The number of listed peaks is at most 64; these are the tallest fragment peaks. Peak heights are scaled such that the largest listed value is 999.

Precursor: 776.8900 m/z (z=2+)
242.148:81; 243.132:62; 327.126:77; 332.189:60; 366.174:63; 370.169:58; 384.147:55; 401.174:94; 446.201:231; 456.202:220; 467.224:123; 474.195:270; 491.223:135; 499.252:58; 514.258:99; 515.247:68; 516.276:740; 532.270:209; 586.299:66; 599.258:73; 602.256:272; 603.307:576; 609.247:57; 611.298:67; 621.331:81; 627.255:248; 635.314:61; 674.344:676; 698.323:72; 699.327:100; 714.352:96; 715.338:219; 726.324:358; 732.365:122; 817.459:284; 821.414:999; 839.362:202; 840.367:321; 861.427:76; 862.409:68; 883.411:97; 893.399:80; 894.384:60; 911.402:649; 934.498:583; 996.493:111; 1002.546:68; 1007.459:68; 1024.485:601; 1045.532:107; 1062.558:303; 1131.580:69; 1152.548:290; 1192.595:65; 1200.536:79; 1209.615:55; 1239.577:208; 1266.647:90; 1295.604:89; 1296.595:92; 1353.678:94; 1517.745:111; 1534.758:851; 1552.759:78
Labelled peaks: 821.414 -> y8, 516.276 -> y5, 674.344 -> y7, 934.498 -> y9, 603.307 -> y6, 1062.558 -> y10, 602.256 -> b6-NH3, 474.195 -> b5-NH3, 715.338 -> b7-NH3, 491.223 -> b5, 732.365 -> b7, 1045.532 -> y10-NH3, 714.352 -> b7-H2O, 1353.678 -> y13, 1266.647 -> y12, 242.148 -> internal QL, 327.126 -> b4-NH3, 861.427 -> b8-H2O, 862.409 -> b8-NH3, 1192.595 -> y11-NH3, 332.189 -> y3, 499.252 -> y5-NH3, 370.169 -> internal PSGQ, 1209.615 -> y11
Candidate: QASGFQLFASPSGQK
ID confidence: confident
Alternative assignments: none
PTMs: none | Calculated mass: 1551.7682 Da | Organism: Mus musculus

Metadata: The sample was prepared from Mus musculus. Proteins were digested with trypsin. Acquired on timsTOF Pro. Peaks come from MaxQuant's processed lists, in which most multiply charged fragments are given as 1+.